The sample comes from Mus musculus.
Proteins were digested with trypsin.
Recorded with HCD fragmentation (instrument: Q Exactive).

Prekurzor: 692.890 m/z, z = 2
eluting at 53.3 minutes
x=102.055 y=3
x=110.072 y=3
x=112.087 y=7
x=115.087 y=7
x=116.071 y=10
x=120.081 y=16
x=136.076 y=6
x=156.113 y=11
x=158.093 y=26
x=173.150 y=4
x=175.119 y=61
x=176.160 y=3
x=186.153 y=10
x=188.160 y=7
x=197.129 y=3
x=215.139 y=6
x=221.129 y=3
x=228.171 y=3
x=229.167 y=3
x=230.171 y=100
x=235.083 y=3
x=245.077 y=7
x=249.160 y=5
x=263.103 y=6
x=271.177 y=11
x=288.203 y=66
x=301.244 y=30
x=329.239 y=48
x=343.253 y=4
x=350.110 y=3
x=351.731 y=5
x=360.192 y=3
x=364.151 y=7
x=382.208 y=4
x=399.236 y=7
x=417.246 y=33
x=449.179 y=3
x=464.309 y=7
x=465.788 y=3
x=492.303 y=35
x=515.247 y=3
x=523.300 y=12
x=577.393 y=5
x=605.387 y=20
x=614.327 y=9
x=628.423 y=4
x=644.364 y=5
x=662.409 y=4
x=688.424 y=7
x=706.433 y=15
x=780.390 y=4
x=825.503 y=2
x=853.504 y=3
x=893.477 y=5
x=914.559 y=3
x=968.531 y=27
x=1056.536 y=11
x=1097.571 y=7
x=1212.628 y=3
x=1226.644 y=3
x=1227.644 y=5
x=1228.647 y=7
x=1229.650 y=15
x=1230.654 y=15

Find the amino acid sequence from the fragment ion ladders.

Taking the precursor at m/z 692.890 with its charge of 2+, we get a neutral mass of 1383.765 Da.

y ladder, read from the C-terminal end, beginning with water plus a proton (19.018):
y1 175.119: +156.101 = R
y2 288.203: +113.084 = L/I
y3 417.246: +129.043 = E
y(n) 780.390: +363.144 = an unassigned stretch
y(n) 893.477: +113.087 = L/I
y(n) 1056.536: +163.059 = Y
Subtract the last y ion from the whole peptide (MH+): 328.24 = V with the terminal +229.16

The b series is read from the N-terminus and starts from a proton (1.007):
b1 329.239: +328.232 = V with the terminal +229.16
b2 492.303: +163.064 = Y
b3 605.387: +113.084 = L/I
b4 706.433: +101.046 = T
b5 853.504: +147.071 = F
b6 968.531: +115.027 = D
b7 1097.571: +129.040 = E
Step from the last b ion to MH+ less water: 269.19 = possibly L/I + R (order not shown)

It matches [TMT6plex]-VYLTFDELR, which is 1383.760 Da by calculation. Telling L from I takes more than these masses.

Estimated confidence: 0.99
Explained peaks:
- whole tag, 230.171
- y2, 288.203
- y1, 175.119
- b1, 329.239
- b2, 492.303
- y3, 417.246
- a1, 301.244
- b6, 968.531
- y1-NH3, 158.093
- b3, 605.387
- F immonium, 120.081
- b4, 706.433
- y2-NH3, 271.177
- y8, 1056.536
- b4-H2O, 688.424
- b7, 1097.571
- y3-H2O, 399.236
- int. TFD, 364.151
- int. DE, 245.077
- a2, 464.309
- R-NH3 immonium, 112.087
- Y immonium, 136.076
- int. LT, 215.139
- int. FD, 263.103
- a3, 577.393
- y7, 893.477
- y6, 780.390
- int. LT-H2O, 197.129
- b5, 853.504
- E immonium, 102.055
- y4-NH3, 515.247
- a5, 825.503